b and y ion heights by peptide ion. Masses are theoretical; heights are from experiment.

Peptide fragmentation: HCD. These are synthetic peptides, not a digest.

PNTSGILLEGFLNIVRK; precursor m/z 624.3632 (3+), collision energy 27
147.113 <5> = y1
212.103 <45> = b2
303.214 <6> = y2
313.151 <16> = b3
371.750 <8> = y6²⁺
402.282 <9> = y3
445.285 <5> = y7²⁺
473.795 <19> = y8²⁺
515.366 <6> = y4
538.317 <13> = y9²⁺
570.288 <20> = b6
594.859 <17> = y10²⁺
629.409 <27> = y5
651.401 <24> = y11²⁺
683.372 <30> = b7
707.943 <7> = y12²⁺
736.453 <32> = y13²⁺
742.493 <18> = y6
779.969 <43> = y14²⁺
796.456 <11> = b8
830.493 <100> = y15²⁺
887.515 <65> = y16²⁺
889.562 <7> = y7
946.583 <24> = y8
982.520 <9> = b10
1075.626 <16> = y9
1129.589 <4> = b11
1188.710 <8> = y10
1301.794 <4> = y11

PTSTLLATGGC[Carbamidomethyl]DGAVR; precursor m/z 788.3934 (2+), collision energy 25
175.119 <19> = y1
199.108 <16> = b2
286.140 <11> = b3
387.187 <17> = b4
402.246 <15> = y4
500.271 <42> = b5
613.356 <37> = b6
677.304 <11> = y6
684.393 <15> = b7
689.343 <12> = y14²⁺
734.325 <18> = y7
785.440 <15> = b8
791.346 <59> = y8
892.394 <78> = y9
963.431 <100> = y10
1076.515 <69> = y11
1189.599 <18> = y12
1290.647 <11> = y13
1377.679 <16> = y14

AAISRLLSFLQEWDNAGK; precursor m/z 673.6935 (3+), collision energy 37
143.081 <12> = b2
147.113 <56> = y1
204.134 <33> = y2
275.171 <51> = y3
389.214 <41> = y4
499.299 <18> = b5
504.241 <44> = y5
690.321 <49> = y6
725.467 <27> = b7
812.499 <57> = b8
819.363 <40> = y7
947.422 <27> = y8
959.567 <100> = b9
1072.651 <29> = b10

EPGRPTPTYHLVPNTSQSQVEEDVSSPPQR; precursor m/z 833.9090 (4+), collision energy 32
175.119 <9> = y1
200.619 <1> = y3²⁺
227.103 <2> = b2
249.145 <19> = y4²⁺
284.124 <2> = b3
303.178 <2> = y2
400.230 <14> = y3
417.216 <2> = b11³⁺
440.225 <3> = b4
497.283 <100> = y4
500.248 <1> = b9²⁺
554.286 <1> = b15³⁺
568.778 <20> = b10²⁺
572.267 <3> = y10²⁺
583.297 <2> = b16³⁺
584.315 <42> = y5
625.320 <28> = b11²⁺
625.983 <1> = b17³⁺
638.326 <2> = b6
654.994 <9> = b18³⁺
671.347 <93> = y6
674.854 <40> = b12²⁺
697.680 <1> = b19³⁺
730.703 <4> = b20³⁺
770.416 <27> = y7
780.402 <10> = b14²⁺
830.926 <11> = b15²⁺
836.426 <1> = b8
874.442 <10> = b16²⁺
885.442 <28> = y8
938.471 <15> = b17²⁺
978.469 <1> = b27³⁺
981.987 <9> = b18²⁺
992.964 <2> = y18²⁺
999.489 <6> = b9
1014.485 <23> = y9
1046.016 <20> = b19²⁺
1095.551 <10> = b20²⁺
1136.548 <5> = b10
1143.528 <36> = y10
1160.072 <4> = b21²⁺
1224.593 <3> = b22²⁺
1242.596 <11> = y11
1249.632 <5> = b11
1282.107 <5> = b23²⁺
1348.701 <33> = b12
1370.655 <2> = y12
1457.687 <2> = y13

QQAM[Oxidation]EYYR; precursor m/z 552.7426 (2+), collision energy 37
175.119 <69> = y1
257.124 <9> = b2
328.162 <3> = b3
338.182 <67> = y2
389.165 <5> = y5²⁺
424.684 <2> = y6²⁺
501.246 <97> = y3
630.288 <100> = y4
777.324 <24> = y5
848.361 <40> = y6
976.419 <3> = y7

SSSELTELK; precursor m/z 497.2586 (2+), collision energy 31
147.113 <17> = y1
175.071 <57> = b2
260.197 <27> = y2
262.103 <1> = b3
302.189 <2> = y5²⁺
389.239 <9> = y3
391.146 <5> = b4
410.227 <6> = y7²⁺
453.743 <3> = y8²⁺
490.287 <45> = y4
504.230 <1> = b5
603.371 <64> = y5
732.414 <33> = y6
819.446 <100> = y7
906.478 <12> = y8

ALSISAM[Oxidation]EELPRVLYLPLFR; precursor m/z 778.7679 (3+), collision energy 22
185.128 <20> = b2
272.160 <17> = b3
385.245 <7> = b4
637.393 <42> = y10²⁺
657.840 <7> = b12²⁺
693.935 <14> = y11²⁺
763.916 <8> = b14²⁺
896.495 <16> = y14²⁺
932.013 <33> = y15²⁺
975.529 <100> = y16²⁺
1032.072 <16> = y17²⁺
1061.518 <13> = b10
1075.588 <56> = y18²⁺

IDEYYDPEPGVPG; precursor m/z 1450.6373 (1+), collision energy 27
173.092 <21> = y2
229.118 <4> = b2
272.160 <4> = y3
358.161 <13> = b3
426.235 <77> = y5
521.224 <18> = b4
652.330 <53> = y7
684.288 <13> = b5
767.357 <9> = y8
799.314 <45> = b6
896.367 <4> = b7
930.420 <2> = y9
1025.410 <58> = b8
1122.463 <1> = b9
1179.484 <19> = b10
1278.552 <100> = b11

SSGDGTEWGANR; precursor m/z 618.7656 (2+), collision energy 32
175.071 <30> = b2
175.119 <9> = y1
232.093 <5> = b3
289.162 <11> = y2
347.120 <12> = b4
360.199 <11> = y3
366.675 <1> = y6²⁺
404.141 <3> = b5
417.220 <81> = y4
445.709 <1> = y8²⁺
503.223 <1> = y9²⁺
505.189 <3> = b6
531.734 <1> = y10²⁺
575.250 <1> = y11²⁺
603.300 <100> = y5
634.231 <2> = b7
732.342 <54> = y6
820.311 <1> = b8
833.390 <23> = y7
890.411 <49> = y8
1005.438 <16> = y9
1062.460 <34> = y10
1149.492 <2> = y11

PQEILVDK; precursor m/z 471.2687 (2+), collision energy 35
147.113 <79> = y1
226.119 <100> = b2
262.140 <87> = y2
355.161 <70> = b3
361.208 <47> = y3
468.245 <49> = b4
474.292 <35> = y4
581.329 <26> = b5
587.376 <28> = y5
716.419 <53> = y6
795.425 <5> = b7
844.477 <38> = y7

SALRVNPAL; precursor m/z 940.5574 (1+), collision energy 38
159.076 <22> = b2
272.160 <42> = b3
300.192 <69> = y3
414.235 <15> = y4
428.262 <100> = b4
641.373 <41> = b6

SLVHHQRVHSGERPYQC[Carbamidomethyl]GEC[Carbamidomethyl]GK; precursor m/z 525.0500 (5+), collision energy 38
147.113 <31> = y1
201.123 <47> = b2
204.134 <50> = y2
300.192 <2> = b3
355.633 <2> = y6²⁺
364.165 <73> = y3
429.738 <8> = b7²⁺
437.251 <8> = b4
479.272 <4> = b8²⁺
493.208 <7> = y4
508.603 <2> = b13³⁺
547.802 <5> = b9²⁺
550.229 <41> = y5
574.310 <4> = b5
595.308 <21> = b15³⁺
637.994 <17> = b16³⁺
640.625 <4> = y16³⁺
683.311 <32> = y17³⁺
692.293 <3> = y11²⁺
710.260 <24> = y6
720.803 <8> = y12²⁺
728.997 <100> = y18³⁺
764.319 <19> = y13²⁺
774.684 <11> = y19³⁺
832.849 <7> = y14²⁺
960.434 <4> = y16²⁺
1098.434 <4> = y9